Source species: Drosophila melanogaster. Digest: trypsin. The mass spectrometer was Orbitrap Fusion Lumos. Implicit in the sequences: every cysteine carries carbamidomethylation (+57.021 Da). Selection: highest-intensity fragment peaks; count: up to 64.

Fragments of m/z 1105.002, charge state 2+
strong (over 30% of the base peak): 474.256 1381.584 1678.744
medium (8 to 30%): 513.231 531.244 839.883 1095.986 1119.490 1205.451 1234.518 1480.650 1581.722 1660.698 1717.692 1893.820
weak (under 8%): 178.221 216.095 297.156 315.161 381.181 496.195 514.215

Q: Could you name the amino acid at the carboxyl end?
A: Lysine, K.

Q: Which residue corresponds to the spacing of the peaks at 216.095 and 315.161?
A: With a residue mass of 99.068, valine (V) matches the gap of 99.066.

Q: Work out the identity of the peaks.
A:
- 474.256: y4
- 1119.490: y9
- 1234.518: y10
- 1381.584: y11
- 1480.650: y12
- 1581.722: y13
- 1678.744: y14
- 839.883: y14 2+
- 216.095: b2
- 315.161: b3
- 531.244: b5
- 297.156: b3-H2O
- 513.231: b5-H2O
- 514.215: b5-NH3
- 1717.692: b15-H2O
- 1095.986: prec-H2O 2+

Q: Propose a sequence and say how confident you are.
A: QSVTDPTVFDECNLEPETK
ID confidence: firm

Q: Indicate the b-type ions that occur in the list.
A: b2, b3 and b5.

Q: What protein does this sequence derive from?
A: Eukaryotic translation initiation factor 2 subunit 1 (eIF2alpha, P41374), residues 153 to 171.